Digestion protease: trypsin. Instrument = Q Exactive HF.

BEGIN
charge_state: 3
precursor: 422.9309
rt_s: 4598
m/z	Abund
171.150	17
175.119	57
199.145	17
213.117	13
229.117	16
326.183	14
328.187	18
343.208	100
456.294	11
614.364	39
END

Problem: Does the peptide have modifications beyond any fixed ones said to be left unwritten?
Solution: Negative.

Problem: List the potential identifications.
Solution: {"VVEVLLSAIPAR": "secure, 99%"}

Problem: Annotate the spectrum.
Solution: 175.119 is y1 | 343.208 is y3 | 456.294 is y4 | 614.364 is y6 | 199.145 is b2 | 328.187 is b3 | 326.183 is y3-NH3 | 171.150 is a2 | 229.117 is internal VE

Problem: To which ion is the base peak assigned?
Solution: The peak at m/z 343.208 is assigned to y3, which represents the last 3 residues (PAR), charge 1+.

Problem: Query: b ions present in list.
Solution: b2 and b3.